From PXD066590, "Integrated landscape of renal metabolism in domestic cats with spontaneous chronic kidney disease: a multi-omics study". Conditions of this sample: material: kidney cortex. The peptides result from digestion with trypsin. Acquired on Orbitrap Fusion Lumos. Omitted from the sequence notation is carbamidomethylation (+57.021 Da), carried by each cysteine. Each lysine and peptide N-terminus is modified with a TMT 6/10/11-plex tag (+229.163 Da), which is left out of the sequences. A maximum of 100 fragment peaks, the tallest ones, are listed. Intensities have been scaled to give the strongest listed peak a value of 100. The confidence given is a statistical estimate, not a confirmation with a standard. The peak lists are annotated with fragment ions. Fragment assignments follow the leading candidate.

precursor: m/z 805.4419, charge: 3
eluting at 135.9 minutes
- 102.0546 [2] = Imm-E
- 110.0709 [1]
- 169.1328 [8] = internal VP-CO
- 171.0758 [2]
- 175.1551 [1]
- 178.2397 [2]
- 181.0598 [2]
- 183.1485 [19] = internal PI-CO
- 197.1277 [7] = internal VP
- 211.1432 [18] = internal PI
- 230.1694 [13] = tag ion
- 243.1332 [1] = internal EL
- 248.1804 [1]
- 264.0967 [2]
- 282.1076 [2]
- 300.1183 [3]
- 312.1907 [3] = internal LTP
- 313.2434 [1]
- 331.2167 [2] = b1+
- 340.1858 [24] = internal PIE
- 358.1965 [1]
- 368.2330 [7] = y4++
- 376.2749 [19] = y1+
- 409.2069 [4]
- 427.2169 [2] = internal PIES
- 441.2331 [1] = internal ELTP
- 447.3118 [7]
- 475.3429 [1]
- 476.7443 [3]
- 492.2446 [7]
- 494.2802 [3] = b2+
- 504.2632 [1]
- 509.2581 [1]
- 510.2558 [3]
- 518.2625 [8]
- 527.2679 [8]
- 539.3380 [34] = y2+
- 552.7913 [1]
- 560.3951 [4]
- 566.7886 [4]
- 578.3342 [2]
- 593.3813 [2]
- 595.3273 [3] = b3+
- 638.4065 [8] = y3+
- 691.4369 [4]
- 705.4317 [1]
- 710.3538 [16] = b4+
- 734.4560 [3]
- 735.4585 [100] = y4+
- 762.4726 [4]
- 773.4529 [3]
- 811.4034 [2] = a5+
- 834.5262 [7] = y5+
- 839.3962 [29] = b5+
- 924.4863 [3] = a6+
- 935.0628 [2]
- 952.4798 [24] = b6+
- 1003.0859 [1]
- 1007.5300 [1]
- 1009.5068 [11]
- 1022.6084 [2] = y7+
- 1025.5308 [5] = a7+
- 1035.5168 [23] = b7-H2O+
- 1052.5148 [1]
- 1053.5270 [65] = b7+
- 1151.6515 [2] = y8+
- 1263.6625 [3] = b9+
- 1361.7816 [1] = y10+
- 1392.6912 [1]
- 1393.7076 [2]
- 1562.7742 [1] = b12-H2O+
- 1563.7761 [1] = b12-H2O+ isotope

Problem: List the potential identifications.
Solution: TYTDELTPIESTVPVYK, probability 99%

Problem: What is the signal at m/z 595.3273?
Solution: Ion: b3+. m/z: 595.3273. Corresponds to the first 3 residues (TYT), charge 1+.